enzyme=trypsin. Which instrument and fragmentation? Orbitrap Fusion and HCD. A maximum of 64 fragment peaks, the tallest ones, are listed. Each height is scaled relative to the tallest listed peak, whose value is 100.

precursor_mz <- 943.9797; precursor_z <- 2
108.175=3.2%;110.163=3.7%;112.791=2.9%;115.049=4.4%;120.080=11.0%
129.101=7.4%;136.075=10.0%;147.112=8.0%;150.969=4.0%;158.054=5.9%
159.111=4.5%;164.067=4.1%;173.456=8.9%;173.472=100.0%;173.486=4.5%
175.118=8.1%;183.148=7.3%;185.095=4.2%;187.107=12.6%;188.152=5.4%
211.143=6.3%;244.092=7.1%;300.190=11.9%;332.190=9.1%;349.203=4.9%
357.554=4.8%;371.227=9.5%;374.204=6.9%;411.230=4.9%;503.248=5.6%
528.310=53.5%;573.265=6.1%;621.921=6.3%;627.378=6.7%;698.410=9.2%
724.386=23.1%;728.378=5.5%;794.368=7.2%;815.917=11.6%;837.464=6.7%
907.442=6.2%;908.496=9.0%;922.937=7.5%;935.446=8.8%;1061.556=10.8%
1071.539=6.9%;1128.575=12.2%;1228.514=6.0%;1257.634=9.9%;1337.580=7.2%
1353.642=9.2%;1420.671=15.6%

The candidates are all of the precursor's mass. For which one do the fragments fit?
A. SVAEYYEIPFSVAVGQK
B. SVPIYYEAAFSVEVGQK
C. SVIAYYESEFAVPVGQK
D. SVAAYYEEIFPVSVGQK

C fits best. Count of matched b and y ions: 3 for A, 3 for B, 9 for C and 3 for D.

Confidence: near certain, 99%
Ions assigned: 528.310: y5, 187.107: b2, 300.190: b3, 120.080: immonium F, 1061.556: y10, 136.075: immonium Y, 371.227: b4, 698.410: y7, 332.190: y3, 147.112: y1, 129.101: y1-H2O, 627.378: y6, 159.111: a2